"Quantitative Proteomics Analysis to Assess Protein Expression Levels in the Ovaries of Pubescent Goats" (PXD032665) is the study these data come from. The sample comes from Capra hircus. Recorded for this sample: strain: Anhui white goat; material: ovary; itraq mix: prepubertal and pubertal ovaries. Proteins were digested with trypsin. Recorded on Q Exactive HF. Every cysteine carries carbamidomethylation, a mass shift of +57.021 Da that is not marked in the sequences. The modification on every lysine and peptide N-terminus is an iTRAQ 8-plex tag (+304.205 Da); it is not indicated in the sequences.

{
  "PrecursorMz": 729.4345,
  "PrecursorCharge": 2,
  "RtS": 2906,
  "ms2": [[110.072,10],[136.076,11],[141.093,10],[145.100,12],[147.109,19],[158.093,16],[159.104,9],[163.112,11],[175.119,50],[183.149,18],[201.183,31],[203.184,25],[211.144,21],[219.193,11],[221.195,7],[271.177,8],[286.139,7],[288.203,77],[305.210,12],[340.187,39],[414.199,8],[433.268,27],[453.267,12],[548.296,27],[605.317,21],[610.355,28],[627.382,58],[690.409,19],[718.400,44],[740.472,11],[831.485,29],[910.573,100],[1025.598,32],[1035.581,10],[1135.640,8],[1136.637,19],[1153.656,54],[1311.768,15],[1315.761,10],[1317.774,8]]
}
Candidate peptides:
* QDGLIPLEIR 99%
Elemental formula: C58[13C]7H112N17[15N]O19
Precursor error: -0.8 ppm
Matched peaks: 910.573 (y8) | 288.203 (y2) | 627.382 (y5) | 175.119 (y1) | 718.400 (b4) | 340.187 (int PLE) | 1025.598 (y9) | 831.485 (b5) | 610.355 (y5-NH3) | 548.296 (b2) | 433.268 (b1) | 605.317 (b3) | 211.144 (int IP) | 690.409 (a4) | 183.149 (int IP-CO) | 158.093 (y1-NH3) | 305.210 (cleaved tag) | 453.267 (int IPLE) | 740.472 (y6) | 271.177 (y2-NH3) | 286.139 (int DGL)